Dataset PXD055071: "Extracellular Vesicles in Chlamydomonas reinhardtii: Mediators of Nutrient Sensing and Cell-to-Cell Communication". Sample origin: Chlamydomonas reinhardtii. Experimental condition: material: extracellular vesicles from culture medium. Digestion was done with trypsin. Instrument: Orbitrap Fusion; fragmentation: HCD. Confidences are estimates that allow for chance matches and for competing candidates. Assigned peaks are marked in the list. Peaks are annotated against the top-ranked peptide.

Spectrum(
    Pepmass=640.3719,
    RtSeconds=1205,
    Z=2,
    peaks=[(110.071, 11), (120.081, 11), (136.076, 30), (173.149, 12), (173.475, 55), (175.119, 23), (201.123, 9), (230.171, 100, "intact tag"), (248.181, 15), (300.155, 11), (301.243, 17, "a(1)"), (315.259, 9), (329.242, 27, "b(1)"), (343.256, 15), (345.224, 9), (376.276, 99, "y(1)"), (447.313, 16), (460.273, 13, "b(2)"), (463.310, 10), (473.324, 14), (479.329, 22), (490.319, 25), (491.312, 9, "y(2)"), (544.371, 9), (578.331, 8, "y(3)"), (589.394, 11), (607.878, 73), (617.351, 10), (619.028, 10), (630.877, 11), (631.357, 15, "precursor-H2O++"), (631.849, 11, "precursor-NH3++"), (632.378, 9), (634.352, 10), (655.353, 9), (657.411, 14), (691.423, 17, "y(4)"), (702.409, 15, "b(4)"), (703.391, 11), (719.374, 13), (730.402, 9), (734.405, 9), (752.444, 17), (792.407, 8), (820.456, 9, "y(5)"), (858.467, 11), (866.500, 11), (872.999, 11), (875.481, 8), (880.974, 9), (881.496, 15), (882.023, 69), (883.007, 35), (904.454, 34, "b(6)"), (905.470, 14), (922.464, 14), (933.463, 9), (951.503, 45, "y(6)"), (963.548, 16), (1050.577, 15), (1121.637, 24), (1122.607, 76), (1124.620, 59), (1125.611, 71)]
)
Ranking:
  (+229.16)-VMELSDK(+229.16)	secure
PTMs: a TMT 6/10/11-plex tag on the N-terminus and a TMT 6/10/11-plex tag on K7 | Molecular formula: C50[13C]8H100N10[15N]2O17S | Calculated mass: 1278.7259 Da | Precursor error: +2.6 ppm | Backbone bonds with an ion: 6 of 6 | From protein: BAR domain-containing protein (CHLRE_09g392500v5, A8IZS7) | Position in protein: 78-84 | Taxon: Chlamydomonas reinhardtii | Precursor neutral mass: 1278.729 Da | Residues the ladder does not order: none